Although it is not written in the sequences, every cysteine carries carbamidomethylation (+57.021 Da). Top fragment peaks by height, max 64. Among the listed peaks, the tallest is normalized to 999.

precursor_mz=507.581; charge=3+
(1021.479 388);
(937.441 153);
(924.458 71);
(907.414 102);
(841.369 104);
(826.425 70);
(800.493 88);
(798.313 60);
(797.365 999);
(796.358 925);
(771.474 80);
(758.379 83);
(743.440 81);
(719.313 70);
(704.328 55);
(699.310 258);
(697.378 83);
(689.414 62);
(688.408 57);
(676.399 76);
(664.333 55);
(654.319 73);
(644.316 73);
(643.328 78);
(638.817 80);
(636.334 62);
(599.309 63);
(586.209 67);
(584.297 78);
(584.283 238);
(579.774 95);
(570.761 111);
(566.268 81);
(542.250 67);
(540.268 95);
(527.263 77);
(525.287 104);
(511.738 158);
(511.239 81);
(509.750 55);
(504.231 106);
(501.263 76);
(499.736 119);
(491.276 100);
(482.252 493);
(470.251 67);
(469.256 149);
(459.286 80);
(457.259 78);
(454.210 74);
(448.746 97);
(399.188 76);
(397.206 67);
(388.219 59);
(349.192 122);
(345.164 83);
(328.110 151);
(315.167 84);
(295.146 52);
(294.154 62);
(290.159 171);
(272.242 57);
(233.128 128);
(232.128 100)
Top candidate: AYKHPQPDDFFR - high, 99%
Formula: C71H97N19O19
Theoretical neutral mass: 1519.7208 Da
Cleavages seen: 6 of 11
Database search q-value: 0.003
Precursor neutral mass: 1519.721 Da
Order not shown by the fragments: A1-K3, P5-Q6, F10-R12
Interpreted peaks: 469.256 y3, 584.283 y4, 699.310 y5, 796.358 y6, 1021.479 y8, 511.239 y8++, 579.774 y9++, 937.441 b8, 566.268 y4-H2O, 454.210 y7-NH3++, 570.761 y9-H2O++, 482.252 b4-H2O, 290.159 b5-H2O++, 491.276 KHPQ internal

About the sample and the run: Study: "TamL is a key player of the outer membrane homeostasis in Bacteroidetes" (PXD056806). Source organism: Flavobacterium johnsoniae. The proteins underwent trypsin digestion. The instrument used was timsTOF Pro.